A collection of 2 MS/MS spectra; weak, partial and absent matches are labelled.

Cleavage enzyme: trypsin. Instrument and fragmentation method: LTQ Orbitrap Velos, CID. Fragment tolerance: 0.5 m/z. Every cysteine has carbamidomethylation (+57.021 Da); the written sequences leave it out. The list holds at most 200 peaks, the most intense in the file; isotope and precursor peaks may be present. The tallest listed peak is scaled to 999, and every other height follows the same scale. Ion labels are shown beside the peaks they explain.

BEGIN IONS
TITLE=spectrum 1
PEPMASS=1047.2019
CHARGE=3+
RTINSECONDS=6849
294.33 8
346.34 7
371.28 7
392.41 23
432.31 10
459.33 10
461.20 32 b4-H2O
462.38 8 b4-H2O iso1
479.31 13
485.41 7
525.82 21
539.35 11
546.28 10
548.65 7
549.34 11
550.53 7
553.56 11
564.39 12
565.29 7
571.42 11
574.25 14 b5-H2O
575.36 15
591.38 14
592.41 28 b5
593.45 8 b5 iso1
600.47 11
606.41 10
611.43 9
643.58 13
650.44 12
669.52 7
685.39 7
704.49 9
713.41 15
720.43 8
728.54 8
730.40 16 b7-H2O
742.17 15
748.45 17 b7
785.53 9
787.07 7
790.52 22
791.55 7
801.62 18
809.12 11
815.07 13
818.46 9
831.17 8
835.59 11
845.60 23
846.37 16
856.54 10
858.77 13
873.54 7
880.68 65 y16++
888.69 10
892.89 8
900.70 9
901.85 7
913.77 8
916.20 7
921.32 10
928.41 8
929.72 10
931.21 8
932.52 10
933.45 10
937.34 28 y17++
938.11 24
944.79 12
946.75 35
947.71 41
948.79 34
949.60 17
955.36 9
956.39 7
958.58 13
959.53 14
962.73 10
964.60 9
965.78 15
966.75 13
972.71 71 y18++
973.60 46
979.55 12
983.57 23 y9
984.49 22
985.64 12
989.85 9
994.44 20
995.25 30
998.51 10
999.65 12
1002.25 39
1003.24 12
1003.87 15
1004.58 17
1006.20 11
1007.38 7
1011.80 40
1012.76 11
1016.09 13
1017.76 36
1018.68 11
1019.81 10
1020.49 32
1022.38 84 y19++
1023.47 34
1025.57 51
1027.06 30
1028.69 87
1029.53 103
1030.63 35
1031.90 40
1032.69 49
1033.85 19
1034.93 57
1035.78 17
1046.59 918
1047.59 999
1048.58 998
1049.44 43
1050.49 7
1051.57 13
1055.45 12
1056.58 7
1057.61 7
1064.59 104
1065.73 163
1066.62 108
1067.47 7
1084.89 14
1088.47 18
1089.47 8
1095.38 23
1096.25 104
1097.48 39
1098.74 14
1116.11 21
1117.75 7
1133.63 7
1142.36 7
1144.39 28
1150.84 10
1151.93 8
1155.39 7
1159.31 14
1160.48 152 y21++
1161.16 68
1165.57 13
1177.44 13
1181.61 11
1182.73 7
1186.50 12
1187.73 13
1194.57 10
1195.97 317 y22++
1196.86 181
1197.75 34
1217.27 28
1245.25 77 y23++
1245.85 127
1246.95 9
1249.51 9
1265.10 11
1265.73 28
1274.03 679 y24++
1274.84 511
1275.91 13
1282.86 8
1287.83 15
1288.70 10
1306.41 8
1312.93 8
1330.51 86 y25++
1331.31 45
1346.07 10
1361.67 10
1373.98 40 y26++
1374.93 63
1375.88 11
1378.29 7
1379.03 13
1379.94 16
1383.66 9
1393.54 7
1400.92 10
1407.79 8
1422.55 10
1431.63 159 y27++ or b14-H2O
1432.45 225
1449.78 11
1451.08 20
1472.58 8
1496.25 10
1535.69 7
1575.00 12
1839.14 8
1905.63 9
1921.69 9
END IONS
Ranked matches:
1. YIDSIGVAEFVALADKYADLGPLYHPTAK selected as M+2 - good, 90%
Modified residues: none
Chemical formula: C147H221N33O43
Calculated monoisotopic mass: 3136.6121 Da

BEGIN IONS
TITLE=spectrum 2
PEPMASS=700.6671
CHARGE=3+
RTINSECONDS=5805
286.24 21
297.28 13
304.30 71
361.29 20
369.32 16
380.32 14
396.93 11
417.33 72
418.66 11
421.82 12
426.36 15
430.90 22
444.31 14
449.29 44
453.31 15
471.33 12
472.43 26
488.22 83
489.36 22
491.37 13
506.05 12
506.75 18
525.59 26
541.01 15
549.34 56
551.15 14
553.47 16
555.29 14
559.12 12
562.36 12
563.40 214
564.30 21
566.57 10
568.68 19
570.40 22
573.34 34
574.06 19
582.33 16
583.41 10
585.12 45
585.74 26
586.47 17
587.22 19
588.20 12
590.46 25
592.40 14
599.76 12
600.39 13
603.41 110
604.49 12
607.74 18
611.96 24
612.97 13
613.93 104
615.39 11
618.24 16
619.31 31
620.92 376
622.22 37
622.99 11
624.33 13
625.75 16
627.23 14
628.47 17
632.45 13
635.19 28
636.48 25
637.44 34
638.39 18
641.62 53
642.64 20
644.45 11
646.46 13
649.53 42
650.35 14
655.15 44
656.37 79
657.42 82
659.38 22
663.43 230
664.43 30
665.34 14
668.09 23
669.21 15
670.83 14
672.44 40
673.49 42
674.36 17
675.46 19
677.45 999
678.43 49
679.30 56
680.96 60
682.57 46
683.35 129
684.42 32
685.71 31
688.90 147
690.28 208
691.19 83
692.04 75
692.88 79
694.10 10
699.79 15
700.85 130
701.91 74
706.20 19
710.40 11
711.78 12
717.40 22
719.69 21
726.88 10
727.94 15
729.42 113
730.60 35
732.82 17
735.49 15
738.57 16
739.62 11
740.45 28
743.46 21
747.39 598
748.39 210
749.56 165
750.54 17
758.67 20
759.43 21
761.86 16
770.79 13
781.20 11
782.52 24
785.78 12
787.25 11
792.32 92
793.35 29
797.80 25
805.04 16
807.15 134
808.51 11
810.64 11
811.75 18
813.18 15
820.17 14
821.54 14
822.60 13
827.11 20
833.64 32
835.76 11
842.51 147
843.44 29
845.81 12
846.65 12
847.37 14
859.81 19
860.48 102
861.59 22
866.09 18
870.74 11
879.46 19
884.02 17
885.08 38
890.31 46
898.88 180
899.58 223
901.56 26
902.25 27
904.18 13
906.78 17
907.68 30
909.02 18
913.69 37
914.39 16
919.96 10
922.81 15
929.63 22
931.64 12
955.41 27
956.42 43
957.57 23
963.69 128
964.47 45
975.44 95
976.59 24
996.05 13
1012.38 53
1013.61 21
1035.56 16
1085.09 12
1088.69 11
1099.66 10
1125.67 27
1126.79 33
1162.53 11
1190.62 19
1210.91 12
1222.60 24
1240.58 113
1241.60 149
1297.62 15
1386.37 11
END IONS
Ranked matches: no peptide assigned